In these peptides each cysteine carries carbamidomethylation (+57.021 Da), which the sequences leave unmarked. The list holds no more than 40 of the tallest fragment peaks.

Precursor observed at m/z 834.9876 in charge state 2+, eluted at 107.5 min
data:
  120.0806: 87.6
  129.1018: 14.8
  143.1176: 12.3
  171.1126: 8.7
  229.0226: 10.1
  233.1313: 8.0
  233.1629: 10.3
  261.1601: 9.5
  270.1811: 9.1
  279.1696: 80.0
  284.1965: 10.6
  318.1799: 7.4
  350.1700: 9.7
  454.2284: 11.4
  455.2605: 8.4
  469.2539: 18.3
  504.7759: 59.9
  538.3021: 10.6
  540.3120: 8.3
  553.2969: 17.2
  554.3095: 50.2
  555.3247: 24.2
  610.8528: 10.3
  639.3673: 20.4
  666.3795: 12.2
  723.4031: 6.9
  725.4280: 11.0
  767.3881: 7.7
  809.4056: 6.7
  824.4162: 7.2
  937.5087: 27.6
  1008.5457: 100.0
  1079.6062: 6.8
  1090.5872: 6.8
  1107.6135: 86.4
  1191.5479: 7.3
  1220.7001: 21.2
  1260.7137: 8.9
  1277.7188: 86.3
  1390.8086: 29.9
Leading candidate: KAVQQPDGLAVLGIFL, 99%
Mods: none
Molecular formula: C78H129N19O21
Theoretical neutral mass: 1667.9610 Da
Error: -0.2 ppm
Intensity explained: 85%
Bond coverage: 7 of 15
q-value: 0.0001
Protein match: Carbonic anhydrase 2 (CA2, P00918)
Neutral mass: 1667.961 Da
Peak identities:
120.0806 → F immonium
143.1176 → AV-CO internal
171.1126 → AV internal
261.1601 → y2-H2O+
270.1811 → VLG internal
279.1696 → y2+
284.1965 → LAV internal
318.1799 → GIF internal
454.2284 → PDGLA internal
469.2539 → b9++
504.7759 → b10++
538.3021 → b5-NH3+
553.2969 → PDGLAV internal
554.3095 → b11++
555.3247 → b5+
610.8528 → b12++
639.3673 → b13++
937.5087 → b9+
1008.5457 → b10+
1090.5872 → b11-NH3+
1107.6135 → b11+
1220.7001 → b12+
1277.7188 → b13+
1390.8086 → b14+

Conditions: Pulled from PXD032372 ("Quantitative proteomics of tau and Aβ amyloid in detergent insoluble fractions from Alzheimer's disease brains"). The sample originates from Homo sapiens. The sample: material: frontal cortex; clinical group: Alzheimer's disease. The digestion used Lys-N. How were the spectra acquired? On Orbitrap Eclipse, using HCD.